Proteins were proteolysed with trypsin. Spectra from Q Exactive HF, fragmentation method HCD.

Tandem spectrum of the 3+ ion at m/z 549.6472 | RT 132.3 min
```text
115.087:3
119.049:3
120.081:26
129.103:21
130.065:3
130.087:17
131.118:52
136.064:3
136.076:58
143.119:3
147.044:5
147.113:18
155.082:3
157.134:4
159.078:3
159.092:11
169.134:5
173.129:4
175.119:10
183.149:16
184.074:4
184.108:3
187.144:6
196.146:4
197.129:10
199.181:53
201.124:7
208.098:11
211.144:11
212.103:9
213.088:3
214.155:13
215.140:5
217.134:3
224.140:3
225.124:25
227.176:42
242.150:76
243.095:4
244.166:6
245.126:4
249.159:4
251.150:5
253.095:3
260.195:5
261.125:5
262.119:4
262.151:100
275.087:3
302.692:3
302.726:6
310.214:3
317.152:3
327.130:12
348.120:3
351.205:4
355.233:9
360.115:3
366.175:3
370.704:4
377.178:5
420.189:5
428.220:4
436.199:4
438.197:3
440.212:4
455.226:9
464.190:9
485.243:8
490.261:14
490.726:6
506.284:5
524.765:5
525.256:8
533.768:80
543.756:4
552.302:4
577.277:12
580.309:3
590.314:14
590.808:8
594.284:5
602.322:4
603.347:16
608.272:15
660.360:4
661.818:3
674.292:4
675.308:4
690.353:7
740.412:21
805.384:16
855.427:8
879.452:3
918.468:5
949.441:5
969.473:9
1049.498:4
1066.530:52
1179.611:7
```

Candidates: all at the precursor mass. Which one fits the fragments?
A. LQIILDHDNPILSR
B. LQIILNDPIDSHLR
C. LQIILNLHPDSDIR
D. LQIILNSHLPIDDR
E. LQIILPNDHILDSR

E, sequence LQIILPNDHILDSR.

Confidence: confident, 99%
What each peak is: {"175.119": "y1", "183.149": "LP-CO internal", "184.108": "PN-CO internal", "199.181": "II-CO internal", "211.144": "LP internal", "212.103": "PN internal", "214.155": "a2", "224.140": "b2-H2O", "225.124": "b2-NH3", "227.176": "II internal", "242.150": "b2", "245.126": "y2-NH3", "251.150": "HI internal", "253.095": "DH internal", "262.151": "y2", "327.130": "PND internal", "355.233": "b3", "366.175": "DHI internal", "370.704": "y6++", "377.178": "y3", "428.220": "y7++", "440.212": "LPND internal", "464.190": "PNDH internal", "485.243": "y8++", "490.261": "y4", "524.765": "y9-H2O++", "525.256": "y9-NH3++", "533.768": "y9++", "577.277": "PNDHI internal", "590.314": "y10++", "603.347": "y5", "690.353": "PNDHIL internal", "740.412": "y6", "855.427": "y7", "969.473": "y8", "1049.498": "y9-NH3", "1066.530": "y9", "1179.611": "y10"}